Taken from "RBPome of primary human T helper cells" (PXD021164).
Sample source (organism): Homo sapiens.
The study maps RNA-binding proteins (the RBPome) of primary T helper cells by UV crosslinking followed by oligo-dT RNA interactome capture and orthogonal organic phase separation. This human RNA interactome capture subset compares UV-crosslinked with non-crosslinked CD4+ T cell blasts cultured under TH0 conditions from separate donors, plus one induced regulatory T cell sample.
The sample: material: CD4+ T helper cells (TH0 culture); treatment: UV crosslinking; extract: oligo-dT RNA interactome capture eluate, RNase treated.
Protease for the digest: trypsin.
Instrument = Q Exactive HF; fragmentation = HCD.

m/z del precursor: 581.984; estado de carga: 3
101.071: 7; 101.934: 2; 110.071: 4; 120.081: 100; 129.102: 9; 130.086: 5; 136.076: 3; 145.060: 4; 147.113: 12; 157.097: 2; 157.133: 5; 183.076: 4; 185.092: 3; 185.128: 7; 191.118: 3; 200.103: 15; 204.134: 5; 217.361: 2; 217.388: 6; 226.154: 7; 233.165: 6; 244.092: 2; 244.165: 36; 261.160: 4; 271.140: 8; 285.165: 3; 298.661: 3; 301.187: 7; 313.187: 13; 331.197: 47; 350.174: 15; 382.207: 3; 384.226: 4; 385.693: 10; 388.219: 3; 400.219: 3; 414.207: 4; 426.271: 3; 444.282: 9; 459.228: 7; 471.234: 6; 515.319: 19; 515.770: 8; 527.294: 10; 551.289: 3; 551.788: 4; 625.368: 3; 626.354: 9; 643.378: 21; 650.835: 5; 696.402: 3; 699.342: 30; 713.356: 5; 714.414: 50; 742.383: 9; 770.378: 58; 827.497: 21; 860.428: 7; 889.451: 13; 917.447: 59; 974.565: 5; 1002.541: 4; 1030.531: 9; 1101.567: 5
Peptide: RQELD(+57.02)AFLAQALSPK, 0.70
Fragment annotation:
y1 147.113
y2 244.165
y3 331.197
y4 444.282
y5 515.319
y6 643.378
y7 714.414
y8 827.497
y9 974.565
b2 285.165
b3 414.207
b4 527.294
b5 699.342
b5²⁺ 350.174
b6 770.378
b6²⁺ 385.693
b7 917.447
b7²⁺ 459.228
b8 1030.531
b8²⁺ 515.770
b9 1101.567
b9²⁺ 551.289
b11²⁺ 650.835
y1-H2O 129.102
y1-NH3 130.086
y2-H2O 226.154
y3-H2O 313.187
y3-H2O²⁺ 157.097
y4-H2O 426.271
y6-H2O 625.368
y6-NH3 626.354
y7-H2O 696.402
b13-NH3²⁺ 742.383
a7 889.451
a8 1002.541
internal-LA-CO 157.133
internal-SP 185.092
internal-LA 185.128
internal-AQ 200.103
internal-FL-CO 233.165
internal-D(+57.02)A 244.092
internal-FL 261.160
internal-AQA 271.140
internal-LAQA 384.226
internal-QALS 400.219
immonium Q 101.071
immonium F 120.081
b9²⁺ iso1 551.788